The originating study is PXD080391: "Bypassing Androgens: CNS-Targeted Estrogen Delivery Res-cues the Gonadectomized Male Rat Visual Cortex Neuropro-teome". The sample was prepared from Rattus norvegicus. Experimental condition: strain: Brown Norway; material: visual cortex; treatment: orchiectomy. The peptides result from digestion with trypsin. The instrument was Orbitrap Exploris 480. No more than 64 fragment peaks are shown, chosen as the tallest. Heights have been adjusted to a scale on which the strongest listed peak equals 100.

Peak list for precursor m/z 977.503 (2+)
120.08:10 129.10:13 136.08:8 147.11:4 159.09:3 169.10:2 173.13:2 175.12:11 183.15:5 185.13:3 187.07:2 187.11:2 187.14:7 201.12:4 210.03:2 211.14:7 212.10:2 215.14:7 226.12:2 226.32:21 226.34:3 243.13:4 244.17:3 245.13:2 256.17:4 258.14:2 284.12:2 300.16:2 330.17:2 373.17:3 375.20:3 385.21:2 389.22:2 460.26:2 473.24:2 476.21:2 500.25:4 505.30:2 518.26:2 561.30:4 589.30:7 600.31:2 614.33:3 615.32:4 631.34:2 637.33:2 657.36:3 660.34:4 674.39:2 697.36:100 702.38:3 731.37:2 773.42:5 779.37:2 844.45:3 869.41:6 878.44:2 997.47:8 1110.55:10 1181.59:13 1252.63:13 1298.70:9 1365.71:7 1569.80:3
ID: AALEGFLAALQGDPPQAER
Reliability: very high
Mods: none
Molecular formula: C86H136N24O28
Calculated mass: 1952.9956 Da
Share of listed intensity explained: 62%
Protein's organism: Rattus norvegicus
Order not fixed by the main ion series: A1-L3, G5-F6, G12-D13, P15-Q16, A17-E18
Explained peaks:
120.08 → imm(F)
175.12 → y1
185.13 → AL internal
187.07 → EG internal
215.14 → LE-CO internal
226.12 → PQ internal
243.13 → LE internal
256.17 → b3
300.16 → LEG internal
375.20 → y3
385.21 → b4
389.22 → GFLA internal
561.30 → a6
589.30 → b6
600.31 → y5
674.39 → a7
697.36 → y6
702.38 → b7
773.42 → b8
844.45 → b9
869.41 → y8
997.47 → y9
1110.55 → y10
1181.59 → y11
1252.63 → y12
1365.71 → y13
1569.80 → y15